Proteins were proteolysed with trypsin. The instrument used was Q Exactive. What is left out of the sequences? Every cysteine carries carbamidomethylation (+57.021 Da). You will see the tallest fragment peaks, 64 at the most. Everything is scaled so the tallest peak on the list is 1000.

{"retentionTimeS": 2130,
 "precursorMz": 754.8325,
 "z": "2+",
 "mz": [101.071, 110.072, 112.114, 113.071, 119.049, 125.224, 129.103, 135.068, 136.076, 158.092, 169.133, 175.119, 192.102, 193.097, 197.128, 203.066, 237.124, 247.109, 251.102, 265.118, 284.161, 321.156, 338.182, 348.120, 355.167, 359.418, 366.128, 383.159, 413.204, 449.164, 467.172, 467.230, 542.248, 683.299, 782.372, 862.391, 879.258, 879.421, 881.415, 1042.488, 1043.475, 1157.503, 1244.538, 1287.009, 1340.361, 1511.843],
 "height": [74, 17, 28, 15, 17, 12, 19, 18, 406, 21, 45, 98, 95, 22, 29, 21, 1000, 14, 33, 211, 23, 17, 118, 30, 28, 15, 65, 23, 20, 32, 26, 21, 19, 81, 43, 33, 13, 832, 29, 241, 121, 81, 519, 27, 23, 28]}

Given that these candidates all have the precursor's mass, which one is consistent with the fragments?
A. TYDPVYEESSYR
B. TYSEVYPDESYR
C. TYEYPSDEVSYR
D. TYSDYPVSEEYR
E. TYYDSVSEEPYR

Best fit: D
The matched b and y ions number 4 for A, 5 for B, 4 for C, 11 for D and 5 for E.

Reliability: near certain, 99%
Peak assignments: 136.08 Imm-Y, 158.09 y1-NH3, 169.13 int PV-CO, 175.12 y1, 197.13 int PV, 203.07 int SD, 237.12 a2, 247.11 b2-H2O, 251.10 int YS, 265.12 b2, 284.16 int PVS, 321.16 y2-NH3, 338.18 y2, 348.12 int YSD-H2O, 366.13 int YSD, 413.20 int PVSE, 449.16 b4-H2O, 467.17 b4, 467.23 y3, 542.25 int PVSEE, 683.30 y5, 782.37 y6, 862.39 y7-NH3, 879.42 y7, 1042.49 y8, 1157.50 y9, 1244.54 y10